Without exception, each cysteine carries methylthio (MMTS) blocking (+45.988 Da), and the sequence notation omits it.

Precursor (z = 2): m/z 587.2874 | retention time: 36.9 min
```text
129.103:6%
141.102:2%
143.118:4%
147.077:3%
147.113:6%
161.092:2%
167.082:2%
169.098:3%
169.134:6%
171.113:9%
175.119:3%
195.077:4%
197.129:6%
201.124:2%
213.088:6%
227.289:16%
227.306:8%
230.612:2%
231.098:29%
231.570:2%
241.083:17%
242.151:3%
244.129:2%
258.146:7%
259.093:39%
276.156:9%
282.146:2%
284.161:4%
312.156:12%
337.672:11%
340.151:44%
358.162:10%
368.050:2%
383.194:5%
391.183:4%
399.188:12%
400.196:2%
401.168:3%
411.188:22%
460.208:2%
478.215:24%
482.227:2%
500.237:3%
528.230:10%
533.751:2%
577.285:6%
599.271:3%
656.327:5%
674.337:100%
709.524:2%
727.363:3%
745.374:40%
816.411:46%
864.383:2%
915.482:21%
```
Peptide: EEVAAPVSDEK - 99%
Error: +3.5 ppm
Observed mass: 1172.560 Da
Order taken from the database: none
Assigned peaks: y1+ = 147.113; y2+ = 276.156; y3+ = 391.183; y4+ = 478.215; y5+ = 577.285; y6+ = 674.337; y6++ = 337.672; y7+ = 745.374; y8+ = 816.411; y9+ = 915.482; b2+ = 259.093; b3+ = 358.162; b5+ = 500.237; y1-H2O+ = 129.103; y2-H2O+ = 258.146; y4-H2O+ = 460.208; y6-H2O+ = 656.327; y7-H2O+ = 727.363; y8-NH3++ = 400.196; b2-H2O+ = 241.083; b3-H2O+ = 340.151; b4-H2O+ = 411.188; b5-H2O+ = 482.227; a2+ = 231.098; internal AP-CO = 141.102; internal VA-CO = 143.118; internal AP = 169.098; internal PV-CO = 169.134; internal VA = 171.113; internal PV = 197.129; internal VAA = 242.151; internal PVS = 284.161; internal PVSD = 399.188; internal PVSDE = 528.230

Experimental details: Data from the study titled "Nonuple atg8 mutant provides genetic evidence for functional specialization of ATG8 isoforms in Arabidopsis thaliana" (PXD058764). Sample species: Arabidopsis thaliana. Experimental condition: strain: Col-0; material: seedlings, 7-day-old; extract: streptavidin pull-down of biotinylated proteins, on-bead trypsin digest. The digesting enzyme was trypsin. Acquisition: HCD on Orbitrap Exploris 480.